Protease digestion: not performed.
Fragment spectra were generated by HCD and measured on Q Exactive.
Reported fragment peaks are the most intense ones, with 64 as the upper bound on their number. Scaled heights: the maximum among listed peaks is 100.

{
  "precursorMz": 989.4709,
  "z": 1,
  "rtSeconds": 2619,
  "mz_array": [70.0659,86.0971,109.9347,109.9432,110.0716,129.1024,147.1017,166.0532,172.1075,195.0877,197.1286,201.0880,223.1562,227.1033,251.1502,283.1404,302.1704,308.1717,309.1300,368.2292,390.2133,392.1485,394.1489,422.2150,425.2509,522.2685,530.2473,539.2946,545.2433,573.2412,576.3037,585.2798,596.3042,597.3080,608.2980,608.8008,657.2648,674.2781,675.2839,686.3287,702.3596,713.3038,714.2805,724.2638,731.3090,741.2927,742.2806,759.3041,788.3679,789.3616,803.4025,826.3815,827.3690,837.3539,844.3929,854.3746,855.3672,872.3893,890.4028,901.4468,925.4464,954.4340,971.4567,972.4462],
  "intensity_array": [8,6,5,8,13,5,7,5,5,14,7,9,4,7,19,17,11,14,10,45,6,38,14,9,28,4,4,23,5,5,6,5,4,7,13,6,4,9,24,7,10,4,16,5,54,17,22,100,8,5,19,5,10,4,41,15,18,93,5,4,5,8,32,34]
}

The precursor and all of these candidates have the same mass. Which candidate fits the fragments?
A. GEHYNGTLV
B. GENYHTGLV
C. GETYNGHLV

Which one? C, GETYNGHLV.

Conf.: near certain, 99%
Peak labels: 86.0971 is imm(L/I); 110.0716 is imm(H); 195.0877 is internal GH; 223.1562 is internal HL-CO; 251.1502 is internal HL; 308.1717 is internal GHL; 309.1300 is internal NGH; 368.2292 is y3; 422.2150 is internal NGHL; 425.2509 is y4; 522.2685 is y5-NH3; 539.2946 is y5; 702.3596 is y6; 731.3090 is a7; 741.2927 is b7-H2O; 742.2806 is b7-NH3; 759.3041 is b7; 803.4025 is y7; 844.3929 is a8; 854.3746 is b8-H2O; 855.3672 is b8-NH3; 872.3893 is b8; 971.4567 is prec-H2O; 972.4462 is prec-NH3